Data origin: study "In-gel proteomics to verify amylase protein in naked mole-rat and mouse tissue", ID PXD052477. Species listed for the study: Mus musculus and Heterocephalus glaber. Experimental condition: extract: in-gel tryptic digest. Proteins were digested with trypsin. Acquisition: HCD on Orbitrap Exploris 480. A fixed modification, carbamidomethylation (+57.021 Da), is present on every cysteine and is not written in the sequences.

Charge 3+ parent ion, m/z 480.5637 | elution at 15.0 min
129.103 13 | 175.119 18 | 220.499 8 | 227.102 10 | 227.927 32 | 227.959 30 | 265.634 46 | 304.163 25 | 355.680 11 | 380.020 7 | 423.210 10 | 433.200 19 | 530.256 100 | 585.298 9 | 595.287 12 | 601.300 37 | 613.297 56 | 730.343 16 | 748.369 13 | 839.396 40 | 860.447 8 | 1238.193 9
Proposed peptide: TPREEPEAPEER (99%)
Chemical formula: C59H94N18O24; Calculated monoisotopic mass: 1438.6688 Da; Matched intensity: 75%; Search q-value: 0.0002; Protein: N-acetylglutamate synthase, mitochondrial (Nags, A0AAX6PV68); Protein's organism: Heterocephalus glaber; Measured neutral mass: 1438.669 Da
Fragment annotation:
175.119 y1
227.102 EP internal
265.634 y4²⁺
304.163 y2
355.680 b6²⁺
433.200 y3
530.256 y4
585.298 a5
595.287 b5-H2O
601.300 y5
613.297 b5
730.343 y6
839.396 b7